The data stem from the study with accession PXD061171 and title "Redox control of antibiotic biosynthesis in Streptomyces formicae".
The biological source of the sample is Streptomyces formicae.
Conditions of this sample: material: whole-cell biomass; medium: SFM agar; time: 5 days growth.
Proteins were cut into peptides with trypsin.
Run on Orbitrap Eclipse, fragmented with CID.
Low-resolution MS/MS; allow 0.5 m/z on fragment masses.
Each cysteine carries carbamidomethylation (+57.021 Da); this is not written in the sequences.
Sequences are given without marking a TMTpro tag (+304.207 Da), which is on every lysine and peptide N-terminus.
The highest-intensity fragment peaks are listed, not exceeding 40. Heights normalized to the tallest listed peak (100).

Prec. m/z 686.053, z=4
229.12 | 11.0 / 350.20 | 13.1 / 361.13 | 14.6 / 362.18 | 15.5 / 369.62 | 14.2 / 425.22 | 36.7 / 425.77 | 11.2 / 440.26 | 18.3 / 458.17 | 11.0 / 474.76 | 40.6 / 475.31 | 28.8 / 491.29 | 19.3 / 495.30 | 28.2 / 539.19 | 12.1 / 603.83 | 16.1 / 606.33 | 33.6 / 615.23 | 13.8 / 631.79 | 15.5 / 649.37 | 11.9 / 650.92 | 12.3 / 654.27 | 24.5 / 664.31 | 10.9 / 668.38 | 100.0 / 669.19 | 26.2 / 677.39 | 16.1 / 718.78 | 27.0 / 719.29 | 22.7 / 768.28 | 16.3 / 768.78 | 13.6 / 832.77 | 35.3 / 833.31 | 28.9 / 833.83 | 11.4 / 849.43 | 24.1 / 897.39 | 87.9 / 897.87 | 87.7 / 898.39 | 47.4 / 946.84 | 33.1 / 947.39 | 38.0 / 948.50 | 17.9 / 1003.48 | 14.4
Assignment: GPM(+15.99)DQVEEVEGDFEHCHYSR (strong)
Modified residues: oxidation on M3 | Explained intensity: 39% | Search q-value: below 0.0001 | Species: Streptomyces formicae | Precursor neutral mass: 2740.183 Da
Ions assigned:
ion	m/z
y3	425.22
y10^2	654.27
y11^2	718.78
y12^2	768.28
y13^2	832.77
y14^2	897.39
y15^2	947.39
y15^3	631.79
b1	362.18
b3	606.33
b5	849.43
b6^2	474.76
b8^2	603.83